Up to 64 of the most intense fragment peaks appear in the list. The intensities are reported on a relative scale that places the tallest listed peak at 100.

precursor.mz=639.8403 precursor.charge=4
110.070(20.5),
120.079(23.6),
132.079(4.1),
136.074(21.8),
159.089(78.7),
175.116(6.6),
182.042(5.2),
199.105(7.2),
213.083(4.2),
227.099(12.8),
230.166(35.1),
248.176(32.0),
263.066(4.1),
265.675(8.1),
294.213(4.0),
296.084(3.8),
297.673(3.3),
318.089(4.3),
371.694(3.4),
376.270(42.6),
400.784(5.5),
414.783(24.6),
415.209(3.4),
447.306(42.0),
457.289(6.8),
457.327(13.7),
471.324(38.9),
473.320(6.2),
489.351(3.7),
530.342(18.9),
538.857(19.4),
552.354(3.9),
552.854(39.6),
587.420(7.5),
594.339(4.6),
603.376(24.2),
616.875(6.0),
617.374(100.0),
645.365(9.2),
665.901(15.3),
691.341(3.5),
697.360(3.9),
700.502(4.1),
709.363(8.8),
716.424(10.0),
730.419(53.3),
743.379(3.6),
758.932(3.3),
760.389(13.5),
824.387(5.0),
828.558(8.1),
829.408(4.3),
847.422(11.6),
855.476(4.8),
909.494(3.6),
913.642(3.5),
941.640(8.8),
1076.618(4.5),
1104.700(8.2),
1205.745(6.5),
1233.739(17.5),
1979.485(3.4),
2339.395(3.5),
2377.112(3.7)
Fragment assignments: y1 (376.27), y2 (447.31), y3 (594.34), y3^2+ (297.67), y4 (709.36), y5 (824.39), b1 (587.42), b1^2+ (294.21), b2 (700.50), b3 (828.56), b3^2+ (414.78), b4 (941.64), b4^2+ (471.32), b5 (1104.70), b5^2+ (552.85), b6 (1233.74), b6^2+ (617.37), b7^2+ (665.90), b8^2+ (730.42), y3-64 (530.34), y3-64^2+ (265.68), y4-64 (645.37), y5-64 (760.39), y6-64 (847.42), a4 (913.64), a6 (1205.75), internal EP-28 (199.11), internal EP (227.10), internal DM(ox) (263.07), internal SDD (318.09), imm Y (136.07), imm W (159.09), tag ion (230.17)
Proposed peptides:
1. (tmt)-K(tmt)LQLYEPEWSDDM(ox)AK(tmt) (0.99)
Modified residues: a TMT 6/10/11-plex tag on the N-terminus, a TMT 6/10/11-plex tag on K1, oxidation on M13 and a TMT 6/10/11-plex tag on K15
Calculated mass: 2555.3550 Da
Cleavages seen: 13 of 14
Protein's organism: Mus musculus
Observed mass: 2555.332 Da
Stretches of unproven order: W9-S10

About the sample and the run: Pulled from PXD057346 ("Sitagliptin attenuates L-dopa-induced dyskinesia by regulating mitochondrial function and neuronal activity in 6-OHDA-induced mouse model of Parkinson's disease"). The specimen is from Mus musculus. Proteolysis: trypsin. MS2 spectra: HCD, acquired on Orbitrap Exploris 240.